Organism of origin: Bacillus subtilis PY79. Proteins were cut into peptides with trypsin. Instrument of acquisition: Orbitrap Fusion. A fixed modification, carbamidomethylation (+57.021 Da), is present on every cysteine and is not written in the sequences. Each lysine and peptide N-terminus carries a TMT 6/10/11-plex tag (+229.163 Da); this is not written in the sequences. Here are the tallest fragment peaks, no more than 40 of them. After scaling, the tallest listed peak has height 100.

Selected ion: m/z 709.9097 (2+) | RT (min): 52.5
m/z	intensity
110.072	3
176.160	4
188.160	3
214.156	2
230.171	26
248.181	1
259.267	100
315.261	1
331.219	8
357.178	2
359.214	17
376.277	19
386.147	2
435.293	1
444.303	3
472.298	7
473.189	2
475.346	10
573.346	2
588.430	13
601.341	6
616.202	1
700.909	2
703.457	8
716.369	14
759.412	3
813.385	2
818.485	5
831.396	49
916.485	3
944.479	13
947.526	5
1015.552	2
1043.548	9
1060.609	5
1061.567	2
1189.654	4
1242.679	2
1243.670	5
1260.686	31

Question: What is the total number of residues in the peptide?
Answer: Residue count: 8.

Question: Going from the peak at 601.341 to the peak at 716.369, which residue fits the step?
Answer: Here the gap is 115.028, a match for aspartate (D) with its residue mass of 115.027.

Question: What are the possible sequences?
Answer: ELEDDIVK (0.99)

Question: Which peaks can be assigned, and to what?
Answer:
ion	m/z
whole tag	230.171
a1+	331.219
b1+	359.214
y1+	376.277
a2+	444.303
b2+	472.298
internal LEDD	473.189
y2+	475.346
a3+	573.346
y3+	588.430
b3+	601.341
prec-H2O++	700.909
y4+	703.457
b4+	716.369
b5-H2O+	813.385
y5+	818.485
b5+	831.396
a6+	916.485
b6+	944.479
y6+	947.526
a7+	1015.552
b7+	1043.548
y7+	1060.609

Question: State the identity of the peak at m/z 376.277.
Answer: m/z 376.277, ion y1+, the last residue (K), charge 1+.

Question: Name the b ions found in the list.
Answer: b1, b2, b3, b4, b5, b6 and b7.

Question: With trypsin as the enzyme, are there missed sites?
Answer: No, none.